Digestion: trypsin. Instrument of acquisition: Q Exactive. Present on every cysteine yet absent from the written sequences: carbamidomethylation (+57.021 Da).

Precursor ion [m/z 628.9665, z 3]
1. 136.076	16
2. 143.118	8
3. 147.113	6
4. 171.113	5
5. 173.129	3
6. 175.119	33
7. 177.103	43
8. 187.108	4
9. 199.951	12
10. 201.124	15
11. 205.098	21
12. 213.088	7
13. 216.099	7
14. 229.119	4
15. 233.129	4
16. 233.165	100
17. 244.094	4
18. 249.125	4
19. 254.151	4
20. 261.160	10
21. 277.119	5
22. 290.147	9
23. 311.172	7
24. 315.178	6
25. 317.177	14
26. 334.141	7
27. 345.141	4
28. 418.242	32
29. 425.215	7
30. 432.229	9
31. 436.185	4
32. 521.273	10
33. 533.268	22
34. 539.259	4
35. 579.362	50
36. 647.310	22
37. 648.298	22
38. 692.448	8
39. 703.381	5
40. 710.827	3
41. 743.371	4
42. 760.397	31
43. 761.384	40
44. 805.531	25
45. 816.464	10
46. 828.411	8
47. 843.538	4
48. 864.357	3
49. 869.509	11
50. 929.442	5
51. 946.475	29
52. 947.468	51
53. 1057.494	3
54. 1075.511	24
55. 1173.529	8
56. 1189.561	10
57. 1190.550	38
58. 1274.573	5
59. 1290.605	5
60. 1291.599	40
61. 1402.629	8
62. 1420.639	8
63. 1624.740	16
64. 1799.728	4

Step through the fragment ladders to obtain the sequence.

A precursor at m/z 628.9665 with charge 3+ means a neutral mass of 1883.878 Da.

Starting from water plus a proton (19.018), the y series reads from the C-terminus:
y1 175.119: +156.101 = R
y2 290.147: +115.028 = D
y3 418.242: +128.095 = K
y4 533.268: +115.026 = D
y5 647.310: +114.042 = N
y6 760.397: +113.087 = L/I
y7 946.475: +186.078 = W
y8 1075.511: +129.036 = E
y9 1190.550: +115.039 = maybe D
y10 1291.599: +101.049 = T
y11 1420.639: +129.040 = E
y13 1624.740: +204.101 = a gap, perhaps F + G
How far from the last y ion to MH+? 260.14 = a gap, perhaps F + L/I

Putting the steps together: <gap 260.14><gap 204.101>ET<gap 115.039>EWLNDKDR. This is not a full sequence. L is written for L/I.

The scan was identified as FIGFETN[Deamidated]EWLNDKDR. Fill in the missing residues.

The gap of 260.14 is FI, calculated 260.152.
The gap of 204.101 is GF, calculated 204.090.
The gap of 115.039 is N[Deamidated], calculated 115.027.
Calculated mass 1883.869 Da; observed 1883.878 Da.

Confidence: 95%
Peak assignments: 143.118 int. IG-28 | 171.113 int. IG | 175.119 y1 | 177.103 int. GF-28 | 205.098 int. GF | 233.165 a2 | 249.125 int. FE-28 | 261.160 b2 | 277.119 int. FE | 290.147 y2 | 334.141 int. GFE | 418.242 y3 | 533.268 y4 | 647.310 y5 | 710.827 y11^2+ | 743.371 y6-17 | 760.397 y6 | 929.442 y7-17 | 946.475 y7 | 1075.511 y8 | 1173.529 y9-17 | 1190.550 y9 | 1274.573 y10-17 | 1291.599 y10 | 1402.629 y11-18 | 1420.639 y11 | 1624.740 y13